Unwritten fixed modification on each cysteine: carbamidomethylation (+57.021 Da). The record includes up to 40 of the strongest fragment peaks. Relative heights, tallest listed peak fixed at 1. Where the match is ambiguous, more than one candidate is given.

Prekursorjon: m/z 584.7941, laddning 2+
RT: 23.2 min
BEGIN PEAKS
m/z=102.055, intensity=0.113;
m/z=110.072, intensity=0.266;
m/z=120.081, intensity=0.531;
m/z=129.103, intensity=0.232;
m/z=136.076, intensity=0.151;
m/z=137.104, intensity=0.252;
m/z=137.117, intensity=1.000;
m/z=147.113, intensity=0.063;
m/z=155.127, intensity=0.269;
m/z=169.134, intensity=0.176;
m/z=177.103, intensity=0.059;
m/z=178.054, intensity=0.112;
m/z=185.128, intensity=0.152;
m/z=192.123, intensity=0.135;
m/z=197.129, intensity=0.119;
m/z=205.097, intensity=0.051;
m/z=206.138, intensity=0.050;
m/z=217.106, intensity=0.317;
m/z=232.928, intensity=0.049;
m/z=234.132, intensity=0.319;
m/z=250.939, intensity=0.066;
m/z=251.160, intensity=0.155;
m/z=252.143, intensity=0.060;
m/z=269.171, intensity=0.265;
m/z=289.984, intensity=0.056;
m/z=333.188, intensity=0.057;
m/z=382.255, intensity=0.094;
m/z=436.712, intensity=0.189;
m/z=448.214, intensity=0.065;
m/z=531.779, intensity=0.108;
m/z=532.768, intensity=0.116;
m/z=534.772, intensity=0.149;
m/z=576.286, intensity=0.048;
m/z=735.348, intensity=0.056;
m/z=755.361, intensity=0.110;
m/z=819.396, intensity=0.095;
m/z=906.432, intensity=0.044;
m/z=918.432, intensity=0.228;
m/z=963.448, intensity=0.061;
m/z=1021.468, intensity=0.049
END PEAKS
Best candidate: NK[Label:13C(6)15N(2)]YEDEINK[Label:13C(6)15N(2)]
How sure: very strong, 99%
Theoretical neutral mass: 1167.5743 Da | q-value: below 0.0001
Peaks accounted for: y1-H2O 137.12; b2-NH3 234.13; y1 155.13; y2 269.17; y7 918.43; b2 251.16; imm Y 136.08; imm E 102.06; y6 755.36; y3 382.26; y2-NH3 252.14; prec-NH3^2 576.29

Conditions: The sample: organism: Homo sapiens; hepatitis C virus; strain: Huh7.5; material: cell lysate streptavidin pull-down; extract: biotinylated proteins, streptavidin enrichment, in-gel trypsin digest. Protease for the digest: trypsin. MS/MS on Q Exactive, fragmentation by HCD.